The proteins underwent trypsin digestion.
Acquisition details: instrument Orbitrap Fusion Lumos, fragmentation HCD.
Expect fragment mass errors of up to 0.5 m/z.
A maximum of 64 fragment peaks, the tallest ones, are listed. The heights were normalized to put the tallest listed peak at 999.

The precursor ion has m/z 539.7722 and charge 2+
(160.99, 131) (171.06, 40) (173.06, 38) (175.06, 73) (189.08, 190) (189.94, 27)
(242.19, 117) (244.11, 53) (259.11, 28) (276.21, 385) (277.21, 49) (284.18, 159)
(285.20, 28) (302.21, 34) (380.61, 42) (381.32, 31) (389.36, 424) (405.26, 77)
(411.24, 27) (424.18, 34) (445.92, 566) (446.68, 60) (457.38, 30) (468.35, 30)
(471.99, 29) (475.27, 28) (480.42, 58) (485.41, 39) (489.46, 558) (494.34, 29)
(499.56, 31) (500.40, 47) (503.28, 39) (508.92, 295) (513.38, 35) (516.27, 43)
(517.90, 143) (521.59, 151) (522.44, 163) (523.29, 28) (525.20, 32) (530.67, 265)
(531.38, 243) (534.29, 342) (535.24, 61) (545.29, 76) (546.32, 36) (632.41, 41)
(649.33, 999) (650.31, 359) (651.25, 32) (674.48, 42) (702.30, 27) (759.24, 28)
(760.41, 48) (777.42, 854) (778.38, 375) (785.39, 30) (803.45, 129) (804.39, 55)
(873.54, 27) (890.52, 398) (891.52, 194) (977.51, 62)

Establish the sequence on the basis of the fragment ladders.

Precursor neutral mass is 1077.530 Da (m/z 539.7722, charge state 2+).

y series read C-terminus first; origin at water plus a proton (19.018):
y1 175.06: +156.04 = R
y2 276.21: +101.15 = T
y3 405.26: +129.05 = E
y4 534.29: +129.03 = E
y5 649.33: +115.04 = D
y6 777.42: +128.09 = K/Q
y7 890.52: +113.10 = L/I
y8 977.51: +86.99 = S
Gap between the last y ion and the whole peptide (MH+): 101.03 = T

Take a proton (1.007) as the start and read the b series from the N-terminus:
b2 189.08: +188.07 = possibly G + M, or S + T
b3 302.21: +113.13 = L/I
b5 545.29: +243.08 = possibly D + K/Q, or E + N, or G + W, or R + S
b6 674.48: +129.19 = E
b7 803.45: +128.97 = E
Final b -> MH+ less water: 257.08 = possibly A + W, or E + K/Q, or R + T

For the matched peptide, TSLKDEETR, the calculated mass is 1077.530 Da. Telling L from I or K from Q takes more than these masses.

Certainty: confident, 99%
Ions assigned: 175.06 [y1]; 276.21 [y2]; 405.26 [y3]; 534.29 [y4]; 649.33 [y5]; 777.42 [y6]; 389.36 [y6++]; 890.52 [y7]; 445.92 [y7++]; 977.51 [y8]; 489.46 [y8++]; 189.08 [b2]; 302.21 [b3]; 545.29 [b5]; 674.48 [b6]; 803.45 [b7]; 516.27 [y4-H2O]; 760.41 [y6-NH3]; 873.54 [y7-NH3]; 171.06 [b2-H2O]; 284.18 [b3-H2O]; 785.39 [b7-H2O]; 160.99 [a2]; 530.67 [precursor-H2O++]; 535.24 [y4 isotope]; 546.32 [b5 isotope]; 650.31 [y5 isotope]; 778.38 [y6 isotope]; 804.39 [b7 isotope]; 891.52 [y7 isotope]